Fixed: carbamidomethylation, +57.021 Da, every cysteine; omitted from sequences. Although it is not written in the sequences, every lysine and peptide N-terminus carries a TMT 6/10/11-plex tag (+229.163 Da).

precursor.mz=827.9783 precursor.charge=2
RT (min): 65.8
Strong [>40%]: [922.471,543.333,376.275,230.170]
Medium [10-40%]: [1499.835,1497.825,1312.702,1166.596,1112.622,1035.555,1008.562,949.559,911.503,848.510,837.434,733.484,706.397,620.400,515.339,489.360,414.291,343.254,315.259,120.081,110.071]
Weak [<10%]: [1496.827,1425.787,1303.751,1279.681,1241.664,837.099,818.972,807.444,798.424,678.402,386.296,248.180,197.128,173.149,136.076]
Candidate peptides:
1. LAEYTDLMLK (0.99)
Modified residues: only the fixed ones
Elemental formula: C70[13C]8H129N13[15N]2O21S
Monoisotopic mass: 1653.9417 Da
Source protein: Calbindin (Calb1, P12658)
Protein positions: 143-152
Taxon: Mus musculus
Precursor neutral mass: 1653.942 Da
Residues the ladder does not order: none
Fragment ions: y1 +K at 376.275; y2 +L at 489.360; y3 +M at 620.400; y4 +L at 733.484; y5 +D at 848.510; y6 +T at 949.559; y7 +Y at 1112.622; y8 +E at 1241.664; y9 +A at 1312.702; b1 +L at 343.254; b2 +A at 414.291; b3 +E at 543.333; b4 +Y at 706.397; b5 +T at 807.444; b6 +D at 922.471; b7 +L at 1035.555; b8 +M at 1166.596; b9 +L at 1279.681; a1 at 315.259; a2 at 386.296; a3 at 515.339; a4 at 678.402; parent-H2O++ at 818.972; immonium Y at 136.076; tag ion at 230.170

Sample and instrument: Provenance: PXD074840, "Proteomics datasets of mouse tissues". Origin (species): Mus musculus. Cleaved with trypsin. Fragmentation by HCD; spectra measured on Orbitrap Exploris 240.